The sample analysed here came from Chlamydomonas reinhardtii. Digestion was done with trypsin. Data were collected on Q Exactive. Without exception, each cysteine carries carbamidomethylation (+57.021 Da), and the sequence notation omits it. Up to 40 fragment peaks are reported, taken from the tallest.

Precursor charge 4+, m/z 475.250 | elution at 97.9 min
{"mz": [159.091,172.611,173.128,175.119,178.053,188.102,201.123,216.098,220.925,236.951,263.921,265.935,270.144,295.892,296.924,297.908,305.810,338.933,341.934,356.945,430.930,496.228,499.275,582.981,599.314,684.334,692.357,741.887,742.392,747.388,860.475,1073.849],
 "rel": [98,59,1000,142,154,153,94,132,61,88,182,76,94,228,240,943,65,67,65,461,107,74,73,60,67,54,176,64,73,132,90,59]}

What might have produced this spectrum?
SLNTVWAEHLSEEVKR - high

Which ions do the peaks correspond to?
175.119 y1; 860.475 y7; 499.275 y8^2; 599.314 y10^2; 692.357 y11^2; 741.887 y12^2; 201.123 b2; 684.334 b12^2; 173.128 a2; 159.091 immonium W; 742.392 y12^2 iso1

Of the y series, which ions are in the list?
y1, y7, y8, y10, y11 and y12.

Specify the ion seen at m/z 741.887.
m/z 741.887 is identified as y12^2, representing the last 12 residues (VWAEHLSEEVKR), charge 2+.

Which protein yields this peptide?
Uncharacterized protein (CHLRE_10g417700v5, A8ID84), residues 101 to 116 (other genes whose proteins hold it: 1).

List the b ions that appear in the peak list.
b2 and b12.